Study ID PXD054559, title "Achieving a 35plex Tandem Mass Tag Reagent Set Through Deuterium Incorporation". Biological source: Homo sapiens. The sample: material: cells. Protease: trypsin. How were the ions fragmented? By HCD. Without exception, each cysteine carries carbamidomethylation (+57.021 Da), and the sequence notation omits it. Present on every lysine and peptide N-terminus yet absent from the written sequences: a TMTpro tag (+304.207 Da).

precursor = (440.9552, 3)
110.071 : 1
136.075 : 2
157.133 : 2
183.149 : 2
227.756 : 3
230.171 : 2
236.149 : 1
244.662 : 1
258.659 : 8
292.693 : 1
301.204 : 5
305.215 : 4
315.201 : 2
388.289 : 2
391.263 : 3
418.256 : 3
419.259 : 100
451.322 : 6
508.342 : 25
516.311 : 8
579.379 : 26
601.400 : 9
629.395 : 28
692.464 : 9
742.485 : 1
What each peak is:
whole tag 305.215
a1 391.263
b1 419.259
y1 451.322
y2 508.342
b2 516.311
y3 579.379
a3 601.400
b3 629.395
y4 692.464
b4 742.485
Call: NPLIAGK
Probability: 0.99
PTMs: only the fixed ones
Formula: C48[13C]14H107N11[15N]4O15
Theoretical neutral mass: 1319.8422 Da
Matched intensity: 86%
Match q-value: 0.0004
Precursor neutral mass: 1319.844 Da
Residues the ladder does not order: none